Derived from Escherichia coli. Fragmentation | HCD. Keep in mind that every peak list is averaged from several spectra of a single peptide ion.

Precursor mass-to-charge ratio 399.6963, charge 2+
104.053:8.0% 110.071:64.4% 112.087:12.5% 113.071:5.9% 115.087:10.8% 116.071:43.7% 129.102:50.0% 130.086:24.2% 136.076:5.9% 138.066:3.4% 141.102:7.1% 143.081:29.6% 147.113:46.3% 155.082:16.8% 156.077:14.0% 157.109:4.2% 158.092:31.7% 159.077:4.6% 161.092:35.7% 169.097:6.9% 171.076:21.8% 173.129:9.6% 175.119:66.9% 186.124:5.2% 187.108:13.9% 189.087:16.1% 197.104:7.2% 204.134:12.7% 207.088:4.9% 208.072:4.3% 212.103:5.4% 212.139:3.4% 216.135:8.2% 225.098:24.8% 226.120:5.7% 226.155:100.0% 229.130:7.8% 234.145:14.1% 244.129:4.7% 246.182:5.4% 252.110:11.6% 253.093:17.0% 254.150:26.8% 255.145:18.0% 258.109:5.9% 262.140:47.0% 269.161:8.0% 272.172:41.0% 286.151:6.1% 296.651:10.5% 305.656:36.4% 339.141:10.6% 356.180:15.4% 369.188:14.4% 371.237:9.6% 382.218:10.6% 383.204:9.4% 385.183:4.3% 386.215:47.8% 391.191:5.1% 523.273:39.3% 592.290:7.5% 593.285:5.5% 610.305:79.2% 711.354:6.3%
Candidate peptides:
  STSHNPR | 99%
PTMs: none | Molecular formula: C31H51N13O12 | Monoisotopic mass: 797.3780 Da | Explained intensity: 55% | Source protein: UvrABC system protein A (uvrA, P0A698) | Organism: Escherichia coli | Order taken from the database: none
Fragment ions: 175.119 y1, 272.172 y2, 386.215 y3, 523.273 y4, 262.140 y4(2+), 610.305 y5, 305.656 y5(2+), 711.354 y6, 356.180 y6(2+), 189.087 b2, 157.109 y1-H2O, 158.092 y1-NH3, 255.145 y2-NH3, 369.188 y3-NH3, 592.290 y5-H2O, 593.285 y5-NH3, 296.651 y5-H2O(2+), 171.076 b2-H2O, 258.109 b3-H2O, 161.092 a2, 197.104 internal SH-CO, 207.088 internal SH-H2O, 212.103 internal NP, 225.098 internal SH, 252.110 internal HN, 339.141 internal SHN, 110.071 imm(H), 112.087 imm(R-NH3)